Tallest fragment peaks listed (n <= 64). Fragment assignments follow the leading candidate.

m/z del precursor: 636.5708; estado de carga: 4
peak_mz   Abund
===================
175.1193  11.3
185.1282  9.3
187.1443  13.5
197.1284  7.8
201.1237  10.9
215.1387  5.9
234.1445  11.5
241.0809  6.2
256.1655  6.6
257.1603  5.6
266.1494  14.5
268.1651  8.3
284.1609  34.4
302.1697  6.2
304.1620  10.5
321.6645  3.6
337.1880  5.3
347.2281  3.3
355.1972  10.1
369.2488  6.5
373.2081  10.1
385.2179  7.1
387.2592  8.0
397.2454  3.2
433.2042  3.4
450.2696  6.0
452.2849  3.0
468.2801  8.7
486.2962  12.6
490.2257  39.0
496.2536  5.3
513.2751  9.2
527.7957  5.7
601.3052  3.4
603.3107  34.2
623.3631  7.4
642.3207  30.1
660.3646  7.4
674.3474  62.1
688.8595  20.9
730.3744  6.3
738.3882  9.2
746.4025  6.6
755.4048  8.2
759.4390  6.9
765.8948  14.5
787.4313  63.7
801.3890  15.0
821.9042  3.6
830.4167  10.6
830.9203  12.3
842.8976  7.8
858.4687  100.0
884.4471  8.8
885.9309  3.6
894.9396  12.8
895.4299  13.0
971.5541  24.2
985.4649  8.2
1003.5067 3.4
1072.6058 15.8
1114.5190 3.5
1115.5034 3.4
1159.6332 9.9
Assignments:
- y4-NH3++, 201.1237
- y2, 234.1445
- b2, 257.1603
- b5++, 321.6645
- y3, 347.2281
- b3, 385.2179
- b4-NH3, 496.2536
- b4, 513.2751
- b5, 642.3207
- y13++, 730.3744
- b6-NH3, 738.3882
- y7, 746.4025
- b6, 755.4048
- y14++, 765.8948
- y15-NH3++, 821.9042
- y15++, 830.4167
- y15++ M+1, 830.9203
- b14++, 842.8976
- b7, 884.4471
- y16-H2O++, 885.9309
- y16++, 894.9396
Plausible peptides: {"K[Carbamidomethyl]AQQELEEAEERADLAEQAISK": "55%", "[Carbamidomethyl]-KAQQELEEAEERADLAEQAISK": "20%", "another sequence or form": "25%"}
These differ only in where the modification sits.

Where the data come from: Sample organism: Drosophila melanogaster. The sample: material: flight muscle. The proteins underwent trypsin digestion. The peptide ions were fragmented by HCD; the mass spectrometer was Q Exactive HF.